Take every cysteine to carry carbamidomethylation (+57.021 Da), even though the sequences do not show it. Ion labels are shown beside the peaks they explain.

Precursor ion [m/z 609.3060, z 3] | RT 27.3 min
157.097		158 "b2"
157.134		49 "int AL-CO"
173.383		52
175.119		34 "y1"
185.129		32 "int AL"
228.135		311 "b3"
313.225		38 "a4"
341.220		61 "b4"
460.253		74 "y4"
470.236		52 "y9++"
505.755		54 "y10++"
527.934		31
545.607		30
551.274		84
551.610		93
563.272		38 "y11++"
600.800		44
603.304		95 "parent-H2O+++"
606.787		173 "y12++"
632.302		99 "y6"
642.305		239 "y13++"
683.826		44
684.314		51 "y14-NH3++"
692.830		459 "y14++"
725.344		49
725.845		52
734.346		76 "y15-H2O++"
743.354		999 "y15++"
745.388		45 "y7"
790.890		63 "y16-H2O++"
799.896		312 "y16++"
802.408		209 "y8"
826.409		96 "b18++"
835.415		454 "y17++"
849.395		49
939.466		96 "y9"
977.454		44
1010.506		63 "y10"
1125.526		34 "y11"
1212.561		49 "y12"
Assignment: GVALTTASDAHGLGDVADR (confidence 0.99)
PTMs: none | Formula: C75H124N24O29 | Calculated monoisotopic mass: 1824.8966 Da | Mass error: -0.2 ppm | Protein match: Histidinol-phosphatase (FEAC_18500, A0A0D8FTC4) | Location: 243-261 | Taxon: Ferrimicrobium acidiphilum | Neutral mass: 1824.896 Da

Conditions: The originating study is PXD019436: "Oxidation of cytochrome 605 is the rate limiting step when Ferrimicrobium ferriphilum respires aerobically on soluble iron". Origin (species): Ferrimicrobium acidiphilum DSM 19497. Conditions of this sample: strain: DSM 19497; material: cells. Enzyme used for proteolysis: trypsin. The peptide ions were fragmented by HCD; the mass spectrometer was Orbitrap Fusion.